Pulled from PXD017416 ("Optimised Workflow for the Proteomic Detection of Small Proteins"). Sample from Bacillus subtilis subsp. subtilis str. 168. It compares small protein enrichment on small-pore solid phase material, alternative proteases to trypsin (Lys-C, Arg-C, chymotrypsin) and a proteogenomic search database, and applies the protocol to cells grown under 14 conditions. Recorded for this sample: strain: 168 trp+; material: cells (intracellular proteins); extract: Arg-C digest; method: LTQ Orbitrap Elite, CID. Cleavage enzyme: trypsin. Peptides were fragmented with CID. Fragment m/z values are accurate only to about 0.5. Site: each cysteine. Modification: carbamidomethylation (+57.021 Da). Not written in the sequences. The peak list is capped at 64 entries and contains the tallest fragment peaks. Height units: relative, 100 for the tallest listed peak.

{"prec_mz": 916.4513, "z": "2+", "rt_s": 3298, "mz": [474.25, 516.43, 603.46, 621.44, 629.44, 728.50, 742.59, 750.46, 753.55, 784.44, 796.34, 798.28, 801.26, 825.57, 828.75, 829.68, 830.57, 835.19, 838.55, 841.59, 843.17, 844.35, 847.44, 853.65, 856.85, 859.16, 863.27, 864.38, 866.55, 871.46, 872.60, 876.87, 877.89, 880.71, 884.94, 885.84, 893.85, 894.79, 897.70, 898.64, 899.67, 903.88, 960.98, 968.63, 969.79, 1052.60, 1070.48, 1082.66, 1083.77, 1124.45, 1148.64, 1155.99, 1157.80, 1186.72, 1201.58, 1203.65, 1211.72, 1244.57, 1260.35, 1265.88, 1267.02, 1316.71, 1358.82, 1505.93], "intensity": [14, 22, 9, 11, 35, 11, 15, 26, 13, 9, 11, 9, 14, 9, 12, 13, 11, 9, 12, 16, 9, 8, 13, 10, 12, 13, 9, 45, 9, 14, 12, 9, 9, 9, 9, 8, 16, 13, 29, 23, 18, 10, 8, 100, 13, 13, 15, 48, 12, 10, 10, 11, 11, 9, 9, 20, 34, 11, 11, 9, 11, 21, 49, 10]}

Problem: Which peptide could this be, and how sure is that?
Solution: DPNFFENPEILNINR
Confidence in the match: 99%

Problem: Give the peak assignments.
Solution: 968.63 is y8 | 1358.82 is y11 | 1082.66 is y9 | 864.38 is b7 | 629.44 is y5 | 1211.72 is y10 | 750.46 is b6 | 516.43 is y4 | 1316.71 is b11 | 1203.65 is b10 | 742.59 is y6 | 474.25 is b4 | 871.46 is y7 | 847.44 is b7-NH3 | 859.16 is y14++ | 969.79 is y8 13C | 753.55 is y12++ | 1083.77 is y9 13C | 621.44 is b5 | 1505.93 is y12

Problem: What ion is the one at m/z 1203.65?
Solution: Ion b10 is the peak at m/z 1203.65: the first 10 residues (DPNFFENPEI), charge 1+.

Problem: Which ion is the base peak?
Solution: Assignment for m/z 968.63: y8, i.e. the last 8 residues (PEILNINR), charge 1+.

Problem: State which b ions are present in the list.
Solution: b4, b5, b6, b7, b10 and b11.